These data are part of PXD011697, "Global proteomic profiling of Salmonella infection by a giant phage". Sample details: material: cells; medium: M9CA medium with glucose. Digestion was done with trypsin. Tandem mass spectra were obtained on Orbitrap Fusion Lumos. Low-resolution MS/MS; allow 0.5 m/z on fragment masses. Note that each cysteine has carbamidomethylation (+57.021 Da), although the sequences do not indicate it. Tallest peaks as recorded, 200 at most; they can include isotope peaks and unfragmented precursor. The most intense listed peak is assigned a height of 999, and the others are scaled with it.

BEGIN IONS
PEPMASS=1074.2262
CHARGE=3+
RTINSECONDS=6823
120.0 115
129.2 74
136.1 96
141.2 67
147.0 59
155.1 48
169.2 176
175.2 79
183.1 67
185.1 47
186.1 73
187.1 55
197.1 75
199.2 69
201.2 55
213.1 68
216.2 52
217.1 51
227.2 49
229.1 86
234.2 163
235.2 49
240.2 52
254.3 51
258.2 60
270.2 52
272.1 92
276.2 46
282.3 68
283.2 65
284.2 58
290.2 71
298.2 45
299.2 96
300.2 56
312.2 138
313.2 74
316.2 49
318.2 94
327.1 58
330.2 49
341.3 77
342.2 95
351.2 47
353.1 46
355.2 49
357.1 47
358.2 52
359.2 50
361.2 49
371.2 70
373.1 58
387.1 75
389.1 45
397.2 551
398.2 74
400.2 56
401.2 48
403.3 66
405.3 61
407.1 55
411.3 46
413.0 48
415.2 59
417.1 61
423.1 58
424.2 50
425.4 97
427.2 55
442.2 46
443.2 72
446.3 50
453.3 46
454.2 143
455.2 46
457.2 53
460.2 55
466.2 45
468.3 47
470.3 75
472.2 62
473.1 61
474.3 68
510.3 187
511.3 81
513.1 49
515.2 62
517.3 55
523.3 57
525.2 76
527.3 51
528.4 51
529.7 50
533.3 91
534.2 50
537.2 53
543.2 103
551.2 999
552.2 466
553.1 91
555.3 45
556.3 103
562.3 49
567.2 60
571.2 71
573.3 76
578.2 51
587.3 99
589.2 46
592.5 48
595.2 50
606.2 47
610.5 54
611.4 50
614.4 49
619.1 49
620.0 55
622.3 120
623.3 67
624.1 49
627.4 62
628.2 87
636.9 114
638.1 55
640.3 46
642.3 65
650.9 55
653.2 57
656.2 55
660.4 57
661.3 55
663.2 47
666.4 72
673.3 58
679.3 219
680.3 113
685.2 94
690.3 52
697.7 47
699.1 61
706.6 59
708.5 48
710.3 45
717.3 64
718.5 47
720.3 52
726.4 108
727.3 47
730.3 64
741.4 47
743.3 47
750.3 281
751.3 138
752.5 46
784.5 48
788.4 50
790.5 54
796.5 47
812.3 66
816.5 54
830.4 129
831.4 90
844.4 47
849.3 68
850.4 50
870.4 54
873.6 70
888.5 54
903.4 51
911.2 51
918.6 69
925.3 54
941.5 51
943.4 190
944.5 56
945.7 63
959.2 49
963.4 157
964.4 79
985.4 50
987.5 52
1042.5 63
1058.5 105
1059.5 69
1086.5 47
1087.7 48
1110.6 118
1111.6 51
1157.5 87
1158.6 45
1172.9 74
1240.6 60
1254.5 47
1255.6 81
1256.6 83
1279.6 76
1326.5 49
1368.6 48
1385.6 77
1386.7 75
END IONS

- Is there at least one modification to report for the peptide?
  No modification to report.

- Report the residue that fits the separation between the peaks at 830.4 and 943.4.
  The gap amounts to 113.0; the matching residue is leucine or isoleucine (L/I) at residue mass 113.1.

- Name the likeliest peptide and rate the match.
  KEEQTTLLDLTLPALDLSEFNVAGAPGYSK
Estimated confidence: very strong, 99%
Other candidates: -

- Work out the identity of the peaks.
  551.2 (y5), 397.2 (y3), 552.2 (y5 M+1), 750.3 (y8), 679.3 (y7), 943.4 (b8), 234.2 (y2), 963.4 (y10), 454.2 (y4), 751.3 (y8 M+1), 830.4 (b7), 622.3 (y6), 1110.6 (y11), 120.0 (Imm-F), 636.9 (b11++), 680.3 (y7 M+1), 1058.5 (b9), 425.4 (y9++), 136.1 (Imm-Y), 533.3 (y5-H2O), 1255.6 (b11-NH3), 964.4 (y10 M+1), 387.1 (b3), 398.2 (y3 M+1), 1059.5 (b9 M+1), 717.3 (b6), 515.2 (b4), 944.5 (b8 M+1), 1111.6 (y11 M+1), 455.2 (y4 M+1)

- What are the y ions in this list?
  y2, y3, y4, y5, y6, y7, y8, y9, y10 and y11.

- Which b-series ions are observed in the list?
  b3, b4, b6, b7, b8, b9 and b11.

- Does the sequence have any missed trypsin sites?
  1; cleavage was missed after K1.